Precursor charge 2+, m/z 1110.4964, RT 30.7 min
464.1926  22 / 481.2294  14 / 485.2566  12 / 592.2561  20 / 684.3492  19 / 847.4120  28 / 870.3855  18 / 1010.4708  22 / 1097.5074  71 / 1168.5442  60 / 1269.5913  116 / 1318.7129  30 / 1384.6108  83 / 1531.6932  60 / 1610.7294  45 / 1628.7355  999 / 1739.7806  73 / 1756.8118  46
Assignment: FMGQQPFDTASYYAQFYR
Conf.: high, 99%
PTMs: none; Molecular formula: C104H138N24O29S; Calculated mass: 2218.9782 Da; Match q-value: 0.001; Measured neutral mass: 2218.978 Da
Explained peaks:
y13+ 1628.7355
y10+ 1269.5913
y11+ 1384.6108
y14-NH3+ 1739.7806
y8+ 1097.5074
y9+ 1168.5442
y12+ 1531.6932
y14+ 1756.8118
y13-H2O+ 1610.7294
y6+ 847.4120
y7+ 1010.4708
b4+ 464.1926
b5+ 592.2561
y5+ 684.3492
y14-NH3++ 870.3855
y3+ 485.2566

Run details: The sample comes from Arabidopsis thaliana. Sample conditions: material: rosette leaf, StrepTactin affinity eluate. Cleavage enzyme: trypsin. Instrument used: Q Exactive.